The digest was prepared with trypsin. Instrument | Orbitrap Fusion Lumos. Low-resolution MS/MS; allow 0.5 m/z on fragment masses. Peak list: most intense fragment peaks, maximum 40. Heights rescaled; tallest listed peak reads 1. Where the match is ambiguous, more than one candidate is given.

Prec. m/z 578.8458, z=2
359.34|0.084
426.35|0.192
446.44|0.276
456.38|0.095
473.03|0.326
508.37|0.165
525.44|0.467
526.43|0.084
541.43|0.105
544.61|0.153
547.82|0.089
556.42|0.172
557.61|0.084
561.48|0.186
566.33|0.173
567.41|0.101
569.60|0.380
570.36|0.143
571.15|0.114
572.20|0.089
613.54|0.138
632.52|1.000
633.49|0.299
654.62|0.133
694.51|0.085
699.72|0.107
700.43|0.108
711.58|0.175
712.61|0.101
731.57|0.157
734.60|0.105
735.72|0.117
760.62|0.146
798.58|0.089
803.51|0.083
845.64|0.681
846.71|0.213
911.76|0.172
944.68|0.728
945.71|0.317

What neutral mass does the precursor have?
Take the m/z, subtract 1.00728, multiply what remains by 2, and you get 1155.677 Da.

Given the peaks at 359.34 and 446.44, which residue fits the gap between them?
Gap 87.10: serine (S), residue mass 87.03.

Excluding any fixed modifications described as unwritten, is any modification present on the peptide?
The answer is no.

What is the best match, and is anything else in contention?
VLVNVWSIAR
Confidence: firm
Could also be: none in contention

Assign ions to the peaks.
359.34: y3, 426.35: b4, 446.44: y4, 473.03: y8^2+, 508.37: b5-NH3, 525.44: b5, 526.43: b5 13C, 569.60: parent-H2O^2+, 632.52: y5, 633.49: y5 13C, 694.51: b6-NH3, 711.58: b6, 712.61: b6 13C, 731.57: y6, 798.58: b7, 845.64: y7, 846.71: y7 13C, 911.76: b8, 944.68: y8, 945.71: y8 13C